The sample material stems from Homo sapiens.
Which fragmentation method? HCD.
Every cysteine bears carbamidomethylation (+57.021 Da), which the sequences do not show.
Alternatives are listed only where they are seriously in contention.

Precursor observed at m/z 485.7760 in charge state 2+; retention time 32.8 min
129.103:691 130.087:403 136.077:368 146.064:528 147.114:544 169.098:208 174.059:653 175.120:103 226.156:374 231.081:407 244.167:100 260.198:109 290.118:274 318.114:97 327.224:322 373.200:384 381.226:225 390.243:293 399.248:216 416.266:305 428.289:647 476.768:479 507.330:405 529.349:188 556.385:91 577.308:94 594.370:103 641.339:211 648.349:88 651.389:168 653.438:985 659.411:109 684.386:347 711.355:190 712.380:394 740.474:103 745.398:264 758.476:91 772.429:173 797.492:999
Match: [Acetyl]-MGSPKPAIK
Match confidence: 99%
Lower-ranked matches: none close
Elemental formula: C43H75N11O12S | Bond coverage: 7 of 8 | Observed mass: 969.537 Da | Order taken from the database: P6-A7
Annotation: 129.10 (y1-H2O); 130.09 (y1-NH3); 146.06 (a1); 147.11 (y1); 169.10 (int PA); 174.06 (b1); 226.16 (int PK); 231.08 (b2); 260.20 (y2); 290.12 (a3); 318.11 (b3); 327.22 (y6++); 390.24 (y8-H2O++); 399.25 (y8++); 428.29 (y4); 476.77 (prec-H2O++); 507.33 (int PKPAI); 556.39 (y5); 653.44 (y6); 711.36 (b7); 740.47 (y7); 797.49 (y8)